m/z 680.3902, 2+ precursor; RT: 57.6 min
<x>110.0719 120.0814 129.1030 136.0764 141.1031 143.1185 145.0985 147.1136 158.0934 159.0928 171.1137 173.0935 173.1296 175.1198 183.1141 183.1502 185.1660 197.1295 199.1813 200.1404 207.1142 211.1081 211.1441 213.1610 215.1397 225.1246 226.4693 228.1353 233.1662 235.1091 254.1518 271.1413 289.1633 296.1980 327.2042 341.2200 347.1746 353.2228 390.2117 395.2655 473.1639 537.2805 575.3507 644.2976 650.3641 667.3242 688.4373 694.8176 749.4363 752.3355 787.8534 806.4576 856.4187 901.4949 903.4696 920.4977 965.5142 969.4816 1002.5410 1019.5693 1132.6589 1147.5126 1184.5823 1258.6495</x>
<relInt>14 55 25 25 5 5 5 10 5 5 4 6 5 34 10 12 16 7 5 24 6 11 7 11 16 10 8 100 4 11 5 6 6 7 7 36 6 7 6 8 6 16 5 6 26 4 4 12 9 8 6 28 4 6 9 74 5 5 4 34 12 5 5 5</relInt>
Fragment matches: 175.1198 = y1 | 289.1633 = y3 | 390.2117 = y4 | 537.2805 = y5 | 650.3641 = y6 | 749.4363 = y7 | 806.4576 = y8 | 920.4977 = y9 | 1019.5693 = y10 | 1132.6589 = y11 | 228.1353 = b2 | 341.2200 = b3 | 158.0934 = y1-NH3 | 903.4696 = y9-NH3 | 1002.5410 = y10-NH3 | 211.1081 = b2-NH3 | 200.1404 = a2 | 185.1660 = int. LV-CO | 213.1610 = int. LV | 271.1413 = int. VNG | 327.2042 = int. NLV | 120.0814 = imm. F
Peptide matches:
  LNLVNGVIFTGGR (confident, 99%)
PTMs: none; Chemical formula: C61H102N18O17; Calculated mass: 1358.7670 Da; Mass error: -0.9 ppm; Measured neutral mass: 1358.766 Da; Residues whose order the peaks leave open: L1-N2

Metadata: Digest: trypsin. Peptides were fragmented with HCD.